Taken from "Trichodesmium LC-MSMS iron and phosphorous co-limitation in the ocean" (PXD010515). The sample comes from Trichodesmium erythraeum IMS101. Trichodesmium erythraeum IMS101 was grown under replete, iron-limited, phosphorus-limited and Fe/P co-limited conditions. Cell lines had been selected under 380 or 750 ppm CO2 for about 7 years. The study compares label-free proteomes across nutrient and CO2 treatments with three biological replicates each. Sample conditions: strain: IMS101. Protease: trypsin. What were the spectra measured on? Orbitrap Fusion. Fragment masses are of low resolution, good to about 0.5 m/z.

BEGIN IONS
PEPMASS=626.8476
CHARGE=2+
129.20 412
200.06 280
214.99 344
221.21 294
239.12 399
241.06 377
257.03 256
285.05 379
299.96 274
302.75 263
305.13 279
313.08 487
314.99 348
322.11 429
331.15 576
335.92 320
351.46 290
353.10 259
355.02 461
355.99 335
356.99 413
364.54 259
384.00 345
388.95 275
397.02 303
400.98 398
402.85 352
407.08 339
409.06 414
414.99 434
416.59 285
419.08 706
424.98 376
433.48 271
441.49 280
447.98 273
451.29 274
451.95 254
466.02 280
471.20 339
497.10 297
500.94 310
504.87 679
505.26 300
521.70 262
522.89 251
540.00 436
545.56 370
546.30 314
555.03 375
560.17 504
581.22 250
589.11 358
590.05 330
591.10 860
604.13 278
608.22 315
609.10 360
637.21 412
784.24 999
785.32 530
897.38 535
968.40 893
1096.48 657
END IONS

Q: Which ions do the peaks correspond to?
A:
- a4, 257.03
- b4, 285.05
- y2-17, 305.13
- y2, 322.11
- y5, 637.21
- y6, 784.24
- y6 iso1, 785.32
- y7, 897.38
- y8, 968.40
- y10, 1096.48

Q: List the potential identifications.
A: GVGAALFMALFR (99%)